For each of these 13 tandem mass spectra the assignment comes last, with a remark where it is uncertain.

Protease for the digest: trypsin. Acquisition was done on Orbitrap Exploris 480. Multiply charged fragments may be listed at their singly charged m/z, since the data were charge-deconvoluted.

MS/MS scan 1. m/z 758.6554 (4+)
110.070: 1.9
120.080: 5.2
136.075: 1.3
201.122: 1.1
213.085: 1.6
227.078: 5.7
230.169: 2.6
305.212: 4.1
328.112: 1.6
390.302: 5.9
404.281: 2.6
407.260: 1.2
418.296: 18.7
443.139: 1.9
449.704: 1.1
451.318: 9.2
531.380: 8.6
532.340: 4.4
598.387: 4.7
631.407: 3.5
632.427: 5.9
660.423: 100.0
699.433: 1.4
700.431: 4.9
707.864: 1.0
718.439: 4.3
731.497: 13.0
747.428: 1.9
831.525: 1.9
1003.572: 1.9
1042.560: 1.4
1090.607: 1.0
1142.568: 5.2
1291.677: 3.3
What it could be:
  (tmtpro)-VQVSLGDSNSSALITLPDDDTFK(tmtpro) as its M+1 isotope (0.75)
  (tmtpro)-VQVSLGDSN(deam)SSALITLPDDDTFK(tmtpro) (0.25)
A deamidated peptide is hard to tell from a heavier isotope of the unmodified one.
Marked peaks under the best match: 451.318 y1+; 120.080 imm(F); 700.431 b4-H2O+; 598.387 y2+; 532.340 b2+; 718.439 b4+; 305.212 cleaved tag; 631.407 b3+; 1291.677 b10+; 404.281 b1+; 443.139 int PDDD; 831.525 b5+; 1003.572 b7+; 328.112 int PDD; 699.433 y3+; 1090.607 b8+

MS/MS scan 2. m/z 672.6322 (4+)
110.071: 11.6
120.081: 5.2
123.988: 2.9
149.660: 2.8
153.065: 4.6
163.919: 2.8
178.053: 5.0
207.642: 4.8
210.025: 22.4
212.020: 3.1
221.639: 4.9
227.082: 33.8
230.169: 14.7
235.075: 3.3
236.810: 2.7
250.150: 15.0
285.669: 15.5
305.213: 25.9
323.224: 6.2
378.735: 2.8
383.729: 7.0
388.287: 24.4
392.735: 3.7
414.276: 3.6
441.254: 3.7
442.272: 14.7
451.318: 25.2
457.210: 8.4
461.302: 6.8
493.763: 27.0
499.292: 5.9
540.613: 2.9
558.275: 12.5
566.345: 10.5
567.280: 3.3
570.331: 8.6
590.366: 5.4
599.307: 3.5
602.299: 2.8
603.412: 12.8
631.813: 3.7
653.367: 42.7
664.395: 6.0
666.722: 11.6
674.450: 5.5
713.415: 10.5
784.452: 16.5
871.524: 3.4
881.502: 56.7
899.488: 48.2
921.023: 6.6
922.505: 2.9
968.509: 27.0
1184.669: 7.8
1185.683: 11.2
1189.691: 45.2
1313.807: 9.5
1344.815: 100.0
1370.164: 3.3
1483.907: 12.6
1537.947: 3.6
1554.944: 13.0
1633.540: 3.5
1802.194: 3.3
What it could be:
  (tmtpro)-HGATLESMAGLK(tmtpro)PAFDK(tmtpro) as its M+2 isotope (0.90)
Elemental formula: C102[13C]21H200N24[15N]6O33S
Theoretical neutral mass: 2684.5141 Da
Marked peaks: 881.502 y5+; 653.367 b4-H2O+; 305.213 cleaved tag; 451.318 y1+; 285.669 b3++; 250.150 b2++; 442.272 b1+; 1554.944 y9+; 603.412 int GLK(tmtpro); 1483.907 y8+; 110.071 imm(H); 713.415 y3+; 566.345 y2+; 1313.807 y6+; 570.331 b3+; 383.729 b5-H2O++; 499.292 b2+; 674.450 int AGLK(tmtpro); 120.081 imm(F); 221.639 b1++; 441.254 y5++; 392.735 b5++; 414.276 a1+

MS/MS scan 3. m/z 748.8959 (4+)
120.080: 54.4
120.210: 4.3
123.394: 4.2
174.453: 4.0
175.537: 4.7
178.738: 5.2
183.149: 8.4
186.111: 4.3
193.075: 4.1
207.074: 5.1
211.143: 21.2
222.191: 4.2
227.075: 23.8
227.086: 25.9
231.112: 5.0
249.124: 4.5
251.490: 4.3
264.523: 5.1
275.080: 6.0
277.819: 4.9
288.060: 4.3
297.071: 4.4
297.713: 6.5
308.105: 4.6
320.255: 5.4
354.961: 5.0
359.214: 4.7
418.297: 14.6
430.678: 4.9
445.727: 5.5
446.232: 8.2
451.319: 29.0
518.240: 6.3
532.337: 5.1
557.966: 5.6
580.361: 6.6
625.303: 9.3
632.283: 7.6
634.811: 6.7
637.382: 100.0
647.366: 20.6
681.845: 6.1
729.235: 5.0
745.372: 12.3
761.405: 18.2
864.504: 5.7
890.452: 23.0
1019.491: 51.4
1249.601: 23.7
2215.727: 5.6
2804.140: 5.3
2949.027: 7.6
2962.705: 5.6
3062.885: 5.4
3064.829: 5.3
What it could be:
  (tmtpro)-INDNEEFTIMVPLFC(cam)NIGEK(tmtpro) as its M+1 isotope (0.99)
Elemental formula: C121[13C]14H213N27[15N]4O40S2
Theoretical neutral mass: 2990.5379 Da
Marked peaks: 637.382 y3+; 120.080 imm(F); 1019.491 b6+; 451.319 y1+; 1249.601 b8-H2O+; 890.452 b5+; 211.143 int PL; 647.366 b3+; 761.405 b4+; 418.297 b1+; 745.372 int PLFC(cam)NI; 183.149 int PL-CO; 632.283 int PLFC(cam)N; 580.361 y2+; 518.240 int PLFC(cam); 275.080 int C(cam)N; 864.504 y5+; 532.337 b2+; 231.112 int FT-H2O; 308.105 int FC(cam); 249.124 int FT

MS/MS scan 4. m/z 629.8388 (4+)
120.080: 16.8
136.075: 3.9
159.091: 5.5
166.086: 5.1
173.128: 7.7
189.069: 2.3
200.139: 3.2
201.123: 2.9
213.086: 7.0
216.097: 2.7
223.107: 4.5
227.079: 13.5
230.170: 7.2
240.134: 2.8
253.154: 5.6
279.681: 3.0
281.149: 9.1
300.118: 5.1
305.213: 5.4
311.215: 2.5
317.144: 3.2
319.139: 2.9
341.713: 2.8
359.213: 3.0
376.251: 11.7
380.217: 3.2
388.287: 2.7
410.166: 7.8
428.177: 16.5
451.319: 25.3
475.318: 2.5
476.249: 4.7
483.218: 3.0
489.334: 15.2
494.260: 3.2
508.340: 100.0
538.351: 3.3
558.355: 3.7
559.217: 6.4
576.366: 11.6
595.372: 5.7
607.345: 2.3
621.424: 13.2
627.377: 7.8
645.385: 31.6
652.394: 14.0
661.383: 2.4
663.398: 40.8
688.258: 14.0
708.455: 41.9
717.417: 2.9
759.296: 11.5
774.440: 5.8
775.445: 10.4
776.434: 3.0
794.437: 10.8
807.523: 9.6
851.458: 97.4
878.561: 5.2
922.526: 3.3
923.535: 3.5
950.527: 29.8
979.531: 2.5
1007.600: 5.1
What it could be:
  (tmtpro)-ALSSMGVPDSQMEAVSLGK(tmtpro) as its M+1 isotope (0.90)
  (tmtpro)-ALSSMGVPDSQ(deam)MEAVSLGK(tmtpro) (0.10)
A deamidated peptide is hard to tell from a heavier isotope of the unmodified one.
Elemental formula: C95[13C]14H185N23[15N]4O35S2
Theoretical neutral mass: 2514.3319 Da
Marked peaks under the best match: 508.340 y2+; 851.458 b6+; 708.455 y4+; 663.398 b4+; 645.385 b4-H2O+; 950.527 b7+; 451.319 y1+; 428.177 int PDSQ; 489.334 b2+; 688.258 int PDSQME; 621.424 y3+; 376.251 b1+; 576.366 b3+; 794.437 b5+; 807.523 y5+; 173.128 int LS-CO; 213.086 int PD; 559.217 int PDSQM; 305.213 cleaved tag; 878.561 y6+; 1007.600 y7+; 300.118 int PDS; 558.355 b3-H2O+; 776.434 b5-H2O+; 201.123 int LS; 216.097 int SQ; 311.215 y3++; 189.069 int MG

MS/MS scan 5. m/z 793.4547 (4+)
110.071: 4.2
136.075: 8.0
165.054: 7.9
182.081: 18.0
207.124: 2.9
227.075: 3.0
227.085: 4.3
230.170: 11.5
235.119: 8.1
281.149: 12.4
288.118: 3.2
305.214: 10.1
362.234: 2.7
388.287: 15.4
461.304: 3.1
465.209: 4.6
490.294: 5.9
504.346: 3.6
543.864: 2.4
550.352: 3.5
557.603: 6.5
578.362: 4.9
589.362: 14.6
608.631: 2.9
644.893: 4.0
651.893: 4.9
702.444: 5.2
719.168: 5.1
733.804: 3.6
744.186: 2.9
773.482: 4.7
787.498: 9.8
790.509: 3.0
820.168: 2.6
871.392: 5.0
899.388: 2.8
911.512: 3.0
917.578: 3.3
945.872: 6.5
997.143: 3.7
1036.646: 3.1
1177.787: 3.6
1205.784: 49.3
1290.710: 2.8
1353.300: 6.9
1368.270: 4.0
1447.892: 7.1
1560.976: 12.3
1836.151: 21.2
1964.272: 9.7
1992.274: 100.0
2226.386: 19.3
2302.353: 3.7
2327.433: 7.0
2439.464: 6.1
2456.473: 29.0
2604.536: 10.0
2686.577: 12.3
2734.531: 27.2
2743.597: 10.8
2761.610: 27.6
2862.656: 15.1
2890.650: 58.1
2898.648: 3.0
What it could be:
  (tmtpro)-GQVLAK(tmtpro)PGSIK(tmtpro)PHTEFTGEVY (0.99)
Elemental formula: C127[13C]21H235N29[15N]6O40
Theoretical neutral mass: 3169.7957 Da
Cleavage: one end was not made by the enzyme
Marked peaks: 1992.274 b11+; 2890.650 b19+; 1205.784 b6+; 2456.473 b15+; 2761.610 b18+; 2226.386 b13+; 182.081 y1+; 2862.656 a19+; 589.362 b3+; 281.149 y2+; 2686.577 b17-H2O+; 2743.597 b18-H2O+; 305.214 cleaved tag; 787.498 int PGSIK(tmtpro); 1964.272 a11+; 235.119 int PH; 136.075 imm(Y); 2327.433 b14+; 2439.464 b15-NH3+; 490.294 b2+; 702.444 b4+; 773.482 b5+; 465.209 int PHTE; 110.071 imm(H); 504.346 int AK(tmtpro); 1177.787 a6+; 288.118 int TGE; 1036.646 b12-NH3++; 207.124 int PH-CO; 362.234 b1+

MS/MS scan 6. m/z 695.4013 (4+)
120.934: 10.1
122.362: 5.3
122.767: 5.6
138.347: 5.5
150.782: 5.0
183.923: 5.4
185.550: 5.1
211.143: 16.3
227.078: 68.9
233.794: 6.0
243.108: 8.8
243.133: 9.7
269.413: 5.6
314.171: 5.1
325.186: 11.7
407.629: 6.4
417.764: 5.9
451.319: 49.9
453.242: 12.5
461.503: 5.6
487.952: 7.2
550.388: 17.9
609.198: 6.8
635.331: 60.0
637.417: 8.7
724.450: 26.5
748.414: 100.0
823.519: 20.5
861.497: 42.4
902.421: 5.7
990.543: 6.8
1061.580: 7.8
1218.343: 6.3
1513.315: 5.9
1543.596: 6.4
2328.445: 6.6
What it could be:
  (tmtpro)-SNEILEALTDPLNQIVSSVK(tmtpro) (0.99)
Elemental formula: C110[13C]14H210N26[15N]4O40
Theoretical neutral mass: 2777.5672 Da
Cleavage: one end was not made by the enzyme
Marked peaks: 748.414 b4+; 635.331 b3+; 451.319 y1+; 861.497 b5+; 724.450 y4+; 823.519 y5+; 550.388 y2+; 211.143 int PL; 453.242 int PLNQ; 325.186 int PLN; 243.133 int EI; 243.108 int NQ; 637.417 y3+; 1061.580 b7+; 990.543 b6+; 314.171 int LEA

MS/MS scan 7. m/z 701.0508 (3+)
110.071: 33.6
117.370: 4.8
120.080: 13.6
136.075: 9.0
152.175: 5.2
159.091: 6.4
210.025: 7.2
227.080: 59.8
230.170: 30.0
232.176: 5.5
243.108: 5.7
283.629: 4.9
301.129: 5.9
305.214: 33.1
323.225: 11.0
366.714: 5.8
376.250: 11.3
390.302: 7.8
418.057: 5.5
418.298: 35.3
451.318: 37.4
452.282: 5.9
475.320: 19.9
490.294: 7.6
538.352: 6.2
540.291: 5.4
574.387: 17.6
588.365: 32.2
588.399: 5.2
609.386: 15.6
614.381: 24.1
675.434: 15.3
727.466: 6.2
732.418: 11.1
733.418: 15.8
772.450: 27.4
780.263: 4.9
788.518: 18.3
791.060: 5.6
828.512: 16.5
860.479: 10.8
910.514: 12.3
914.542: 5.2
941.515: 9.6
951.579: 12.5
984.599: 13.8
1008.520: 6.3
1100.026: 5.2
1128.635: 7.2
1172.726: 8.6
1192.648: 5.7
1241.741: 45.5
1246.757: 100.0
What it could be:
  (tmtpro)-ANLEQM(ox)LAHYASK(tmtpro) as its M+1 isotope (0.95)
Elemental formula: C80[13C]14H152N20[15N]4O27S
Theoretical neutral mass: 2099.1331 Da
Marked peaks: 451.318 y1+; 110.071 imm(H); 305.214 cleaved tag; 772.450 y4+; 733.418 b4+ iso1; 609.386 y3+; 376.250 b1+; 732.418 b4+; 860.479 b5+; 136.075 imm(Y); 490.294 b2+; 538.352 y2+

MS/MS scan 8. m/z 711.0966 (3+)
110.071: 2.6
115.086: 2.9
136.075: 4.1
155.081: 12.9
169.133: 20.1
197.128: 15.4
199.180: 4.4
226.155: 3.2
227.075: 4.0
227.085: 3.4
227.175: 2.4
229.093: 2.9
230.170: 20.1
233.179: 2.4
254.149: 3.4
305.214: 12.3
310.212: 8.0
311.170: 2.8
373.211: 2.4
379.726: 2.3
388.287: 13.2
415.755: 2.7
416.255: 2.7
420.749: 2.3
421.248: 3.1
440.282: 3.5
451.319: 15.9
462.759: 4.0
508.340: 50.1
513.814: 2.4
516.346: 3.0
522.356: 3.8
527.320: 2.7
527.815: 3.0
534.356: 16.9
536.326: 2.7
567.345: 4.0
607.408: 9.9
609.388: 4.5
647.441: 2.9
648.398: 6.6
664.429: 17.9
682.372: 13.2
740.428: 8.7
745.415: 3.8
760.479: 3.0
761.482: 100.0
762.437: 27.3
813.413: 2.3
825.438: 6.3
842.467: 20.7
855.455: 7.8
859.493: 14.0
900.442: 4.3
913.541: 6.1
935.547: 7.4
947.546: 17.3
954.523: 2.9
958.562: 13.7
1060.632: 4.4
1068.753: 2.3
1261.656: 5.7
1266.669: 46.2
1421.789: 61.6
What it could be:
  TK(tmtpro)NNPVLIGEPGVGK(tmtpro) (0.99)
Elemental formula: C83[13C]14H165N21[15N]4O27
Theoretical neutral mass: 2130.2658 Da
Marked peaks: 761.482 y5+; 508.340 y2+; 762.437 b4+; 842.467 b5-NH3+; 169.133 int PV-CO; 664.429 y4+; 947.546 y7+; 534.356 b2+; 451.319 y1+; 197.128 int PV; 859.493 b5+; 958.562 b6+; 155.081 int PG; 305.214 cleaved tag; 607.408 y3+; 310.212 int PVL; 648.398 b3+; 199.180 int LI-CO; 1060.632 y8+; 745.415 b4-NH3+; 254.149 int PGV; 421.248 b5-H2O++; 516.346 b2-H2O+; 527.815 b7-NH3++; 229.093 int NN; 311.170 int NPV; 527.320 b7-H2O++; 536.326 b7++; 373.211 b4-NH3++; 227.175 int LI

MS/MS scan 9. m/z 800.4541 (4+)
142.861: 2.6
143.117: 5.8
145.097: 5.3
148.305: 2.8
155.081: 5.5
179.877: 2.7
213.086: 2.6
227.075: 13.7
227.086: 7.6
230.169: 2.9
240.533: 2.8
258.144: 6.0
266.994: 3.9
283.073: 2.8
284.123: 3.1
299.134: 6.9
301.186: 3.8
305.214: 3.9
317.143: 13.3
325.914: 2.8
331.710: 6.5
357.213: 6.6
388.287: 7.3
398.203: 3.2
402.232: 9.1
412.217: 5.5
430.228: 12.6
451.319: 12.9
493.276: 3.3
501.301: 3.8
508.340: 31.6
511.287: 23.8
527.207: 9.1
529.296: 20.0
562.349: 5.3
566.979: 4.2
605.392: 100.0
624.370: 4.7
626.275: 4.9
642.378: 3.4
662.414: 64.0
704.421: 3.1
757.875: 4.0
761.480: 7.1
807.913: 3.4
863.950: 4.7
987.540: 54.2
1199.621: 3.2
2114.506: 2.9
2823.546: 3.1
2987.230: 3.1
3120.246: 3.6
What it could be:
  TASGIVIPDAAAEK(tmtpro)PDQGEVLAVGPGK(tmtpro) (0.90)
Elemental formula: C129[13C]14H238N32[15N]4O45
Theoretical neutral mass: 3197.7793 Da
Marked peaks: 605.392 y3+; 662.414 y4+; 508.340 y2+; 511.287 b6-H2O+; 529.296 b6+; 317.143 b4+; 451.319 y1+; 430.228 b5+; 527.207 int PDQGE; 402.232 a5+; 761.480 y5+; 299.134 b4-H2O+; 357.213 int SGIV; 331.710 y4++; 258.144 int SGI; 155.081 b2-H2O+; 412.217 b5-H2O+; 145.097 a2+; 562.349 int EK(tmtpro); 626.275 int PDQGEV; 624.370 b7-H2O+; 305.214 cleaved tag; 501.301 a6+; 642.378 b7+; 704.421 int AAEK(tmtpro); 284.123 int PDA; 213.086 int PD

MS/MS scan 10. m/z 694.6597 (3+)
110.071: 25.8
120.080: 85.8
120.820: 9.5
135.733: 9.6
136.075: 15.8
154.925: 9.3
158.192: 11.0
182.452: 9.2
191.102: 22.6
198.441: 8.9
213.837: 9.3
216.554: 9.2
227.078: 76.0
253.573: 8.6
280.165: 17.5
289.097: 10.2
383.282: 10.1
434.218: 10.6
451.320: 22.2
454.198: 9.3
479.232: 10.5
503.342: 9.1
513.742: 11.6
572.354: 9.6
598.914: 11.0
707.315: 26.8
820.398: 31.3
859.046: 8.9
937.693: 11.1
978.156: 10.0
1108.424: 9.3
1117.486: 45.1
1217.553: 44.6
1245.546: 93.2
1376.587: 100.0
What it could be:
  (tmtpro)-DGDDLHC(cam)QMPISFATA (0.90)
Elemental formula: C82[13C]7H137N21[15N]2O30S2
Theoretical neutral mass: 2080.9519 Da
Cleavage: one end was not made by the enzyme
Marked peaks: 1376.587 b9+; 1245.546 b8+; 120.080 imm(F); 1117.486 b7+; 1217.553 a8+; 820.398 b5+; 707.315 b4+; 110.071 imm(H); 191.102 y2+; 479.232 b6++; 289.097 int C(cam)Q

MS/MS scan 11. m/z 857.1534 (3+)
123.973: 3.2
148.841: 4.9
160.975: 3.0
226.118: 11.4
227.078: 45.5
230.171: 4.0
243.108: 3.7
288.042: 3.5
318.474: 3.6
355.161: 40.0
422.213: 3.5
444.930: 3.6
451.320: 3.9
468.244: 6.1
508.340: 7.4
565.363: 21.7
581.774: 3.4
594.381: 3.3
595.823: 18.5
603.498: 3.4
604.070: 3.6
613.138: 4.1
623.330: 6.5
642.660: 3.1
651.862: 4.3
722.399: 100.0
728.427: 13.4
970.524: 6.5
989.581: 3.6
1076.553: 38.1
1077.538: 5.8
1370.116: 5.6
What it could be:
  (tmtpro)-GSSSVPQELLAIINQYGGK(tmtpro) (0.90)
Elemental formula: C102[13C]14H191N25[15N]4O35
Theoretical neutral mass: 2568.4408 Da
Cleavage: one end was not made by the enzyme
Marked peaks: 722.399 b5+; 355.161 int PQE; 1076.553 b8+; 565.363 y3+; 728.427 y4+; 226.118 int PQ; 508.340 y2+; 623.330 b4+; 970.524 y6+; 468.244 int PQEL; 451.320 y1+; 243.108 int NQ

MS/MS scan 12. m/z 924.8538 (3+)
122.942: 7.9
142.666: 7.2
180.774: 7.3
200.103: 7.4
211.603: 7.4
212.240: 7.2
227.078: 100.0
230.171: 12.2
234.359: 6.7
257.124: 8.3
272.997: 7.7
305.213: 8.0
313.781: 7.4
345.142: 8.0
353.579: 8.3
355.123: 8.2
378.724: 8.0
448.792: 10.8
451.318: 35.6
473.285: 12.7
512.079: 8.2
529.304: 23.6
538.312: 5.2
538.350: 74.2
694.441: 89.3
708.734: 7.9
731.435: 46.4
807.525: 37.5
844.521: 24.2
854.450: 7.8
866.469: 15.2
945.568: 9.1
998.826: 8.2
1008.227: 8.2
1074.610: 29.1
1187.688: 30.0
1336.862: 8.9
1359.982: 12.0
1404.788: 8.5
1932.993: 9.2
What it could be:
  (tmtpro)-LNAQLTELTDQQAAYIGVSK(tmtpro) as its M+1 isotope (0.85)
  none of these (0.15)
Elemental formula: C110[13C]14H205N27[15N]4O39
Theoretical neutral mass: 2770.5362 Da
Marked peaks: 694.441 y4+; 538.350 y2+; 731.435 b4+; 807.525 y5+; 451.318 y1+; 1187.688 b8+; 1074.610 b7+; 844.521 b5+; 945.568 b6+; 257.124 int QQ; 345.142 int TDQ; 305.213 cleaved tag; 200.103 int AQ

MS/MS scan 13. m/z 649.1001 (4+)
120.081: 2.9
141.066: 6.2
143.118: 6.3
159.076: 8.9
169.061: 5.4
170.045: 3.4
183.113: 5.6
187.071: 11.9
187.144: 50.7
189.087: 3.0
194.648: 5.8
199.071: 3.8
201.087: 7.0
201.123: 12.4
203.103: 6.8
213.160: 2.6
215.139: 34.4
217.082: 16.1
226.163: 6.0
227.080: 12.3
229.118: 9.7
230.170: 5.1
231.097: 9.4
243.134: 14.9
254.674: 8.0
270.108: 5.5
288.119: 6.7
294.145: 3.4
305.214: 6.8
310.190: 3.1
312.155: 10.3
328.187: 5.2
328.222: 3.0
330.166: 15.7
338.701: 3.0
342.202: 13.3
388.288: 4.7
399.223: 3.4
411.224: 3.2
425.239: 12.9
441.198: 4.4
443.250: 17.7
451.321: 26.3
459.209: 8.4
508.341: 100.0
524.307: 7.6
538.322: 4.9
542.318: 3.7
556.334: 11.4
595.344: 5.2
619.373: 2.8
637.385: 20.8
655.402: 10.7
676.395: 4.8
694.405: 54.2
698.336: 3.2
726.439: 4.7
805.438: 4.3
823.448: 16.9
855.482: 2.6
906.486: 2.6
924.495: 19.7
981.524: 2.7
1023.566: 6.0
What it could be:
  TLIDLVAESGISELEVTEGEGK(tmtpro) (0.99)
Elemental formula: C106[13C]7H190N24[15N]2O42
Theoretical neutral mass: 2592.3706 Da
Marked peaks: 508.341 y2+; 694.405 y4+; 187.144 a2+; 215.139 b2+; 451.321 y1+; 637.385 y3+; 924.495 y6+; 443.250 b4+; 823.448 y5+; 217.082 int ES; 330.166 int ISE; 243.134 int EL; 342.202 int LID; 425.239 b4-H2O+; 201.123 int IS; 187.071 int EG; 556.334 b5+; 655.402 b6+; 312.155 int ISE-H2O; 229.118 int ID; 231.097 int TE; 159.076 int EG-CO; 459.209 int SELE; 254.674 y2++; 201.087 int AE; 203.103 int TE-CO; 305.214 cleaved tag; 288.119 int AES; 1023.566 y7+; 226.163 y1++; 183.113 int IS-H2O; 270.108 int AES-H2O; 169.061 int EG-H2O; 328.187 int DLV; 538.322 b5-H2O+; 676.395 y4-H2O+; 726.439 b7+; 805.438 y5-H2O+; 199.071 int ES-H2O; 399.223 int DLVA; 310.190 y3-H2O++; 338.701 y4-H2O++; 328.222 b3+; 189.087 int ES-CO; 619.373 y3-H2O+; 981.524 b10-H2O+; 906.486 y6-H2O+; 855.482 b8+; 213.160 int LV